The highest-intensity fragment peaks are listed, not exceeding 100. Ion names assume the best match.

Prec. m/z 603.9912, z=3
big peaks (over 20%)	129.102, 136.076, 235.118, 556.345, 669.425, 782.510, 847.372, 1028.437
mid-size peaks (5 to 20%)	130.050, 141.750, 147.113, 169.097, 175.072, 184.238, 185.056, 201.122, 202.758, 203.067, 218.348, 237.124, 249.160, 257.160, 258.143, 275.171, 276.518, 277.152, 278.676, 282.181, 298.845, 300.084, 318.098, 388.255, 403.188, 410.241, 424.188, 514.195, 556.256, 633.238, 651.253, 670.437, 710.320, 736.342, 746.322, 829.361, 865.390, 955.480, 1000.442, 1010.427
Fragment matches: y1 at 147.11, y2 at 275.17, y3 at 388.26, y5 at 556.35, y5²⁺ at 278.68, y6 at 669.43, y7 at 782.51, b2 at 235.12, b5 at 651.25, b7 at 865.39, b8 at 1028.44, y1-H2O at 129.10, y2-H2O at 257.16, y2-NH3 at 258.14, b3-H2O at 403.19, b5-H2O at 633.24, b6-H2O at 746.32, b7-H2O at 847.37, b7-H2O²⁺ at 424.19, b8-H2O at 1010.43, internal PA at 169.10, internal YL-CO at 249.16, internal YL at 277.15, internal LPA at 282.18, internal PALQ at 410.24, internal PWDD at 514.20, Imm-Y at 136.08
Best match: HPWDDITYLLPALQK
Est. probability: 99%
Other candidates: n/a
Mods: none
Precursor error: +3.1 ppm
Share of listed intensity explained: 76%
Bonds covered: 9 of 14
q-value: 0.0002
Observed mass: 1808.952 Da
Residues the ladder does not order: H1-P2, W3-D5, I6-T7, P11-A12

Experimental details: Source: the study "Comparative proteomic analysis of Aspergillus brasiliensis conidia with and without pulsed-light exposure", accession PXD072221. The specimen is from Aspergillus brasiliensis CBS 101740. The sample: strain: CBS 101740; material: conidia; treatment: pulsed light; dose: 1.24 J/cm2. Enzyme used for proteolysis: trypsin. The experiment used Q Exactive HF as its mass spectrometer.